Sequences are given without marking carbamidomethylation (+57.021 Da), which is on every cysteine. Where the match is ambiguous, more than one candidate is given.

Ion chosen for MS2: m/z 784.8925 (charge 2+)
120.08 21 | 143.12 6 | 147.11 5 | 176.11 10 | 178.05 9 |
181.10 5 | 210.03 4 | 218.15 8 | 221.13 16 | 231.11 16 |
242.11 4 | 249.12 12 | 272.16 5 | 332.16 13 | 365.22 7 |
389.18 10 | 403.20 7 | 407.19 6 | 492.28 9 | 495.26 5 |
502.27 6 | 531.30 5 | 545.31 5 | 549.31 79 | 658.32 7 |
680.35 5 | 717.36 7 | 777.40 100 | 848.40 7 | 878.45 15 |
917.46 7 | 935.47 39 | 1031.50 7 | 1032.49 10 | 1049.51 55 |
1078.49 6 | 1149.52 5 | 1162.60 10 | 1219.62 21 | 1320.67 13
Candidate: FTTGLNGTPMPSFAK (99%)
Calculated monoisotopic mass: 1567.7705 Da
Error: -0.0 ppm
Explained intensity: 85%
Cleavages seen: 12 of 14
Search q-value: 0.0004
Protein's organism: Kuenenia stuttgartiensis
Neutral mass: 1567.770 Da
Fragment annotation: {"y1": 147.11, "y2": 218.15, "y3": 365.22, "y5": 549.31, "y6": 680.35, "y7": 777.40, "y8": 878.45, "y9": 935.47, "y10": 1049.51, "y11": 1162.60, "y12": 1219.62, "y13": 1320.67, "b2": 249.12, "b4": 407.19, "y5-H2O": 531.30, "y9-H2O": 917.46, "y10-H2O": 1031.50, "y10-NH3": 1032.49, "b2-H2O": 231.11, "b3-H2O": 332.16, "b4-H2O": 389.18, "b5-H2O": 502.27, "a2": 221.13, "int. TGL": 272.16, "int. PSFA": 403.20, "imm. F": 120.08}

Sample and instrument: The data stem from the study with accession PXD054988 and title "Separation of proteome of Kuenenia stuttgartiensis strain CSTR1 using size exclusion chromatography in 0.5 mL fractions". Sampled organism(s): Candidatus Kuenenia stuttgartensis. Experimental condition: run type: fraction series; strain: CSTR1; material: cell extract; extract: size exclusion fraction F4 (0.5 mL); fraction: F4. Protein cleavage by trypsin. Acquisition: HCD on Orbitrap Fusion.